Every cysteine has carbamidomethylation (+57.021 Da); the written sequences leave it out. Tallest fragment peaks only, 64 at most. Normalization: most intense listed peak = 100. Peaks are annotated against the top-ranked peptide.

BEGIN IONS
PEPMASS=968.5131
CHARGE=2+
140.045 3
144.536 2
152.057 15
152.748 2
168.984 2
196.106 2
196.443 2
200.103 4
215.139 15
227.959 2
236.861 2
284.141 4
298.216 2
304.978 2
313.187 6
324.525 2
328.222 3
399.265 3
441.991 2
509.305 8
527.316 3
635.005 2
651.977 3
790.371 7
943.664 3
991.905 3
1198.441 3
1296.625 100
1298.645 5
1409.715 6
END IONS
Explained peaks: 790.371 y7, 1296.625 y11, 1409.715 y12, 215.139 b2, 328.222 b3, 399.265 b4, 527.316 b5, 509.305 b5-H2O, 200.103 internal AQ, 313.187 internal IAQ
Ranked matches:
1. TLIAQLPVFYPGLMGCR (prob. 0.90)
Formula: C89H142N22O22S2 | Theoretical neutral mass: 1935.0110 Da | Bonds covered: 6 of 16 | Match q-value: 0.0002 | Species: Caenorhabditis elegans | Order not fixed by the main ion series: T1-L2, P7-Y10, P11-R17

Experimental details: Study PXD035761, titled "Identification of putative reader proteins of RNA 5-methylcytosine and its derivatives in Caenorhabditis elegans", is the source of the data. This sample is of Caenorhabditis elegans origin. The digesting enzyme was trypsin. The experiment used Q Exactive as its mass spectrometer. Where isotope peaks gave a fragment's charge, it was converted to its singly charged m/z.